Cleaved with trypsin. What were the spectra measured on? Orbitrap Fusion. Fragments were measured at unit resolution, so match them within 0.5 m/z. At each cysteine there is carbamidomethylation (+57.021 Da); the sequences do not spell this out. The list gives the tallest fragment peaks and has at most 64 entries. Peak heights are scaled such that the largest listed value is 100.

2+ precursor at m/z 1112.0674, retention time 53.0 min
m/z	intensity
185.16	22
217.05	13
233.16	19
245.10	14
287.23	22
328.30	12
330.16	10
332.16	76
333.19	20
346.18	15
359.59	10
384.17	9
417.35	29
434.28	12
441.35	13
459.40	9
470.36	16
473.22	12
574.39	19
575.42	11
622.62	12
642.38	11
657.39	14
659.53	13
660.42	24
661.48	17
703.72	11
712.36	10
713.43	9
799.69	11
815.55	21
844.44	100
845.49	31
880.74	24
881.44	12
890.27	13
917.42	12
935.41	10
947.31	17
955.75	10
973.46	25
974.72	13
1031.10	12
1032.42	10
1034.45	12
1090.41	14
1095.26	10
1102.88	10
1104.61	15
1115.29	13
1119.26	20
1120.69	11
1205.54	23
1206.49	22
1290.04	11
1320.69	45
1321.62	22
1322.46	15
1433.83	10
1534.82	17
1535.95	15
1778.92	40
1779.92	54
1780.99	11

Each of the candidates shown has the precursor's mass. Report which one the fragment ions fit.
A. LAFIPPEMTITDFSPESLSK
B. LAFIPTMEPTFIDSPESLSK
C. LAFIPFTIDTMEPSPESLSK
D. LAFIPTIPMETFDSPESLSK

C = LAFIPFTIDTMEPSPESLSK. Looking at matched b and y ions, we get 6 for A, 7 for B, 14 for C and 6 for D.

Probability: 0.99
Explained peaks: 844.44 (y8), 332.16 (b3), 1779.92 (y16 13C), 1320.69 (y12), 1778.92 (y16), 845.49 (y8 13C), 417.35 (a4 or y4-NH3), 973.46 (y9), 660.42 (y6), 1205.54 (y11), 1321.62 (y12 13C), 1206.49 (y11 13C), 185.16 (b2), 1534.82 (y14), 1104.61 (y10), 1535.95 (y14 13C), 217.05 (y2-NH3), 890.27 (y16++), 434.28 (y4), 642.38 (y6-H2O), 330.16 (y3-NH3), 1433.83 (y13)